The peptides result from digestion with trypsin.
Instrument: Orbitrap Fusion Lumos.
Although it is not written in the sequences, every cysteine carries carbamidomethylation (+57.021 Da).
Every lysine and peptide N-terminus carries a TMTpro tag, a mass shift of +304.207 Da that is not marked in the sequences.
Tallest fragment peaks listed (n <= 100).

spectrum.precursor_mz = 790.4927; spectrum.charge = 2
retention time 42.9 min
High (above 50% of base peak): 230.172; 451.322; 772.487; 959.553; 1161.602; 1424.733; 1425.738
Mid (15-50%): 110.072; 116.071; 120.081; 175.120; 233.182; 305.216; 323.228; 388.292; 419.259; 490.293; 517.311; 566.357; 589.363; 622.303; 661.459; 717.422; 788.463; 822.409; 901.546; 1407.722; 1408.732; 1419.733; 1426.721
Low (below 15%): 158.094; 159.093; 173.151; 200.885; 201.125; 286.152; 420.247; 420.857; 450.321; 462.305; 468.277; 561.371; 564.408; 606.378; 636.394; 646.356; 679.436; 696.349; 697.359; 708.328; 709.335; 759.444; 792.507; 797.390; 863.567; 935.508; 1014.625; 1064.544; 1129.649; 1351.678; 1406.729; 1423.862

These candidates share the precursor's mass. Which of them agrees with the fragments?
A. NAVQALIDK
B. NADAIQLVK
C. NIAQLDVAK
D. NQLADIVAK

Candidate A.

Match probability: 99%
Fragment ions: 305.216: intact tag, 419.259: b1, 451.322: y1, 462.305: a2, 490.293: b2, 561.371: a3, 566.357: y2, 589.363: b3, 679.436: y3, 717.422: b4, 788.463: b5, 792.507: y4, 863.567: y5, 901.546: b6, 1014.625: b7, 1129.649: b8
Looks chimeric with: DSDSILETLQR (2+), giving 175.120: y1, 517.311: y4, 622.303: b3, 646.356: y5, 709.335: b4, 935.508: b6, 959.553: y8, 1064.544: b7, 1406.729: b10